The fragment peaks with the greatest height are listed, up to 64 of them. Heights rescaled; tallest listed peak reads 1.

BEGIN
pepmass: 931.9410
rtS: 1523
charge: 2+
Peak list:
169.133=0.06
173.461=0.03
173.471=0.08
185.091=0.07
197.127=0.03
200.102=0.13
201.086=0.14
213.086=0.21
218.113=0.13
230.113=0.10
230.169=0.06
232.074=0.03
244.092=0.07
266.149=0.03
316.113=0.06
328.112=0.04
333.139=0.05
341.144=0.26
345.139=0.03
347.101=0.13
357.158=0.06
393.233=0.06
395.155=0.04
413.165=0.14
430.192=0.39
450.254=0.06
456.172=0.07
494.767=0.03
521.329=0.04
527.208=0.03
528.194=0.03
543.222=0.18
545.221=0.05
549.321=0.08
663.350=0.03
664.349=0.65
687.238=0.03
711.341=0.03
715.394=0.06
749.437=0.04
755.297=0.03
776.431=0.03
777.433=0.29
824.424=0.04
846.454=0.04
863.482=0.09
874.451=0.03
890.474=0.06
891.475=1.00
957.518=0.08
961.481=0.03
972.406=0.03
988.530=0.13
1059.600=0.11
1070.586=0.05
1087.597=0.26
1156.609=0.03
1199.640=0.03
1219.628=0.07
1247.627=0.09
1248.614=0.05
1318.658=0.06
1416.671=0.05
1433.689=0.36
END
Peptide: (+229.16)-YGVDINPVC(+57.02)ADPDQA
Probability: 99%
Calculated monoisotopic mass: 1861.8719 Da | Matched intensity: 86% | Backbone bonds with an ion: 13 of 14
Fragment assignments: PV-CO internal 169.133, DP-CO internal 185.091, PV internal 197.127, y2-H2O 200.102, y2-NH3 201.086, DP internal 213.086, y2 218.113, whole tag 230.169, C(+57.02)A internal 232.074, DQ internal 244.092, y3-NH3 316.113, DPD internal 328.112, y3 333.139, PDQ internal 341.144, C(+57.02)AD internal 347.101, PVC(+57.02) internal 357.158, b1 393.233, y4-NH3 413.165, y4 430.192, b2 450.254, DPDQ internal 456.172, a3 521.329, y5-H2O 527.208, y5-NH3 528.194, PVC(+57.02)AD internal 543.222, y5 545.221, b3 549.321, b4 664.349, a5 749.437, b5 777.433, a6 863.482, b6-NH3 874.451, b6 891.475, y9 972.406, b7 988.530, a8 1059.600, b8 1087.597, a9 1219.628, b9 1247.627, b10 1318.658, b11-NH3 1416.671, b11 1433.689

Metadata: The sample originates from Thermochaetoides thermophila. Conditions of this sample: strain: CGMCC 3.17990; material: mycelium; medium: CCM medium; time: 3 days growth; temperature: 30, 50 and 55 °C mixed in one TMT set; fraction: 3. Digestion protease: trypsin. Recorded with HCD fragmentation (instrument: Q Exactive Plus).